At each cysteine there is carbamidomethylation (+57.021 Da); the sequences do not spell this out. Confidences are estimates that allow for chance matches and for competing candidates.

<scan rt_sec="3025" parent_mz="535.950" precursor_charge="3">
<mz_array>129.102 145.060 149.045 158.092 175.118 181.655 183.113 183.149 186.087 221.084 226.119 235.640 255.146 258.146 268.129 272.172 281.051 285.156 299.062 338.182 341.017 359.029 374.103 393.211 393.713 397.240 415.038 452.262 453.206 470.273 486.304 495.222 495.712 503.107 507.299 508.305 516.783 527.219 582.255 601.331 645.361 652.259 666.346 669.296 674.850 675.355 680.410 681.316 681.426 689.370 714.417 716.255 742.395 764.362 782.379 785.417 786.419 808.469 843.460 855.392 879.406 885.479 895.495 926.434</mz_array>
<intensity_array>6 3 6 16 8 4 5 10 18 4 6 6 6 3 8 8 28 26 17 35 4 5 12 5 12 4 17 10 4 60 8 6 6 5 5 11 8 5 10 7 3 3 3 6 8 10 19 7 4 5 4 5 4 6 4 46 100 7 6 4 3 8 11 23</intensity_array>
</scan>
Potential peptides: {"SGLSQTHSGAPIPTPR": 0.99}
Calculated monoisotopic mass: 1604.8271 Da
Bonds covered: 10 of 15
Taxon: Mycobacterium tuberculosis
Measured neutral mass: 1604.828 Da
Annotation: b2 = 145.060; y1-NH3 = 158.092; y1 = 175.118; int. GAP = 226.119; y4 2+ = 235.640; y2-NH3 = 255.146; b3 = 258.146; y2 = 272.172; y4-H2O = 452.262; y4 = 470.273; y10 2+ = 516.783; y13-NH3 2+ = 666.346; y13 2+ = 674.850; y13 2+ iso1 = 675.355; y6 = 680.410; y8 = 808.469; b9 = 855.392; y9 = 895.495; b10 = 926.434
Another precursor seems to contribute: NAVPSDLTPR [z=2] - b2 = 186.087; b3 = 285.156; y4 = 486.304; y5 = 601.331; y7 = 785.417

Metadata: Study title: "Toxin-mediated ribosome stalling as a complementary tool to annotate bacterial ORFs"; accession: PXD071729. Organism: Mycobacterium tuberculosis H37Rv. The proteins had been digested by trypsin. Acquired on Orbitrap Eclipse.